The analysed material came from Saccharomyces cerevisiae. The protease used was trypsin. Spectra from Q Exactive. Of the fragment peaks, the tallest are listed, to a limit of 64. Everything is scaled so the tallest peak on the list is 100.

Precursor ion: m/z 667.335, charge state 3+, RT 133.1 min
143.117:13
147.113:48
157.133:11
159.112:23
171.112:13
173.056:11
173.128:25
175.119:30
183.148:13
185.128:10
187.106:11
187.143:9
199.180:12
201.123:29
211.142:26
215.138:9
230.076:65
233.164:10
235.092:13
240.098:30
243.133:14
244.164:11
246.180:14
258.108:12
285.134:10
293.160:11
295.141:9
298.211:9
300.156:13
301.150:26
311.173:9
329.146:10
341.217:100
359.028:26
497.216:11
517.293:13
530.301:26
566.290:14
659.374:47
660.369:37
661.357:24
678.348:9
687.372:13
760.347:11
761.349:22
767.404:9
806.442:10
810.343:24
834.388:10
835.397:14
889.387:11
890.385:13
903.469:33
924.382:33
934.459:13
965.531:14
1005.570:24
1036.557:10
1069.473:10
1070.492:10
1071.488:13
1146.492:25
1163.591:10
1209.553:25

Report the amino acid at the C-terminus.
Arginine, i.e. R.

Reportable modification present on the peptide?
Yes, namely methylthio (MMTS) blocking on C13.

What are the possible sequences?
IGELAGHLATINC(+45.99)MQINR
How sure: confident, 99%

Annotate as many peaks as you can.
y1: 175.119
y4: 530.301
y6: 810.343
y7: 924.382
y10: 1209.553
b2: 171.112
b3: 300.156
b7: 678.348
a2: 143.117

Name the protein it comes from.
Mitochondrial division protein 1 (MDV1, P47025), residues 434 to 451.

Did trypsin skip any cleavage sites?
The peptide contains none.